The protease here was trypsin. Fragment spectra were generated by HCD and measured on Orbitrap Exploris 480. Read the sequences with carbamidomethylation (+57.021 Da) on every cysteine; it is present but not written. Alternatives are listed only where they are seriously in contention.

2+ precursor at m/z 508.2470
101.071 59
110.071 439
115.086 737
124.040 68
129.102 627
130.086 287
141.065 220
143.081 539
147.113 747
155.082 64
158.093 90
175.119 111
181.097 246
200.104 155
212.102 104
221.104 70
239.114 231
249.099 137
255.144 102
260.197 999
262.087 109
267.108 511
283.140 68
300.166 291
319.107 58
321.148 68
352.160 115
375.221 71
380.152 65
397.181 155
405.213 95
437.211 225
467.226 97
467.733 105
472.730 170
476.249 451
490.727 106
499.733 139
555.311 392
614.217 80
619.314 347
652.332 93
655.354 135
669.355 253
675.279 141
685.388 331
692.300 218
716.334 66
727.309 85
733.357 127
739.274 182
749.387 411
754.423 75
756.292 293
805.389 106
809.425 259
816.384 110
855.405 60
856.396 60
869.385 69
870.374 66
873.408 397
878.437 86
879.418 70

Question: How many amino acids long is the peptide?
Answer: It contains 9 residues.

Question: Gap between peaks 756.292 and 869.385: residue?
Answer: A difference of 113.093 is observed; it matches leucine or isoleucine (L/I), residue mass 113.084.

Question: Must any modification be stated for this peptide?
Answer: Yes, this peptide has oxidation on M4.

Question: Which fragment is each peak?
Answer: 110.07 = H immonium, 129.10 = y1-H2O, 130.09 = y1-NH3, 147.11 = y1, 239.11 = a2, 249.10 = b2-H2O, 260.20 = y2, 267.11 = b2, 476.25 = p-CH4SO(2+), 499.73 = p-NH3(2+), 652.33 = y6, 685.39 = y7-CH4SO, 692.30 = b7-CH4SO, 749.39 = y7, 756.29 = b7, 805.39 = b8-CH4SO, 869.39 = b8, 878.44 = y8

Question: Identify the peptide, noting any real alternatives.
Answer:
  HEPM(+15.99)STGLK (99%)

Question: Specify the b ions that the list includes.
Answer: b2, b7 and b8.